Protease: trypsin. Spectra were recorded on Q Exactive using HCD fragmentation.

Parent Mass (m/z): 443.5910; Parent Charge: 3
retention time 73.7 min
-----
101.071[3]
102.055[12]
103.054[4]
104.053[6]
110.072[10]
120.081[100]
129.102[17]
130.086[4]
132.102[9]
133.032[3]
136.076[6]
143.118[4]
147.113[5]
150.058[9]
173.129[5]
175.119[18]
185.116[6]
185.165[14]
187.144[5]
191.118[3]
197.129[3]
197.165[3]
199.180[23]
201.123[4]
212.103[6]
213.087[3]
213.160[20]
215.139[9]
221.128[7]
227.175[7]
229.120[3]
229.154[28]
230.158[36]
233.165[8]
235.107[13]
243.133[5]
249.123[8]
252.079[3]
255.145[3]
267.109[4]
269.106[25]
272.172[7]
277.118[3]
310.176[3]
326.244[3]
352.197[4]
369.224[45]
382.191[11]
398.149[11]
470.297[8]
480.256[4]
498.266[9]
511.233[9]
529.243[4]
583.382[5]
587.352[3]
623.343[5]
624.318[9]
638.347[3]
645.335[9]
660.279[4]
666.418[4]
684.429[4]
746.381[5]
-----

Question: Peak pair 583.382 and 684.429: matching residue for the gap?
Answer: They sit 101.047 apart, and that matches threonine (T) (residue mass 101.048).

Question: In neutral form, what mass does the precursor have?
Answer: A neutral mass of 1327.751 Da follows from (m/z − 1.00728) × 3.

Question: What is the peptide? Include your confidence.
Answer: KIEVITFEPPR (0.99)

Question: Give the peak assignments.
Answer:
ion	m/z
imm(E)	102.06
imm(F)	120.08
y1	175.12
y3 2+	185.12
y2-NH3	255.15
y2	272.17
y3-NH3	352.20
y3	369.22
b4	470.30
y4-H2O	480.26
y4	498.27
b5	583.38
y5	645.34
b6-H2O	666.42
b6	684.43
y6	746.38

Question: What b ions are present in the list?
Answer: b4, b5 and b6.

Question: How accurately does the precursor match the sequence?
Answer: The error is +0.9 ppm, given a calculated m/z of 443.5906.